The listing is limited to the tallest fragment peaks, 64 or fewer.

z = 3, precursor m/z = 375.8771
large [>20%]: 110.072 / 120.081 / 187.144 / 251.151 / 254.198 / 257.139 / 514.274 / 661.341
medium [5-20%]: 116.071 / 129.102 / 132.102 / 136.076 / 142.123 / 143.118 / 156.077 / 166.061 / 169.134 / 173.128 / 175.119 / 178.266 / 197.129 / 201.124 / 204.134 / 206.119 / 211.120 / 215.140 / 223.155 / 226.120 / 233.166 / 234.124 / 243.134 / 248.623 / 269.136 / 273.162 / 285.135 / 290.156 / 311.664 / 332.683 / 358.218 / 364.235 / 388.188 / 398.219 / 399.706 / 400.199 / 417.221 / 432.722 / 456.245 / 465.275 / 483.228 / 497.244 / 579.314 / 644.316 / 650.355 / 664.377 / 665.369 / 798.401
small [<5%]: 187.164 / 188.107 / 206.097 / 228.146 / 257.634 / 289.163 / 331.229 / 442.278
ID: TILHFPQNR
ID confidence: confident
PTMs: none | Elemental formula: C51H80N16O13 | Monoisotopic mass: 1124.6091 Da | Explained intensity: 58% | Bond coverage: 7 of 8 | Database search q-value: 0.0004 | Species: Homo sapiens | Residues whose order the peaks leave open: T1-I2
Fragment annotation: 514.274 (y4+); 187.144 (a2+); 661.341 (y5+); 251.151 (internal LH); 110.072 (imm. H); 120.081 (imm. F); 257.139 (internal HF-CO); 399.706 (y6++); 285.135 (internal HF); 223.155 (internal LH-CO); 398.219 (internal LHF); 497.244 (y4-NH3+); 175.119 (y1+); 364.235 (internal ILH); 215.140 (b2+); 417.221 (y3+); 798.401 (y6+); 644.316 (y5-NH3+); 197.129 (b2-H2O+); 456.245 (y7++); 226.120 (internal PQ); 289.163 (y2+)

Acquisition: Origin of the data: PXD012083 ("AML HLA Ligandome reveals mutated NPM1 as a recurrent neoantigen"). The sample was taken from Homo sapiens. Sample details: clinical group: acute myeloid leukemia; extract: HLA-bound peptides (immunoprecipitation). Sample preparation did not include digestion with a protease. Fragmentation technique: HCD.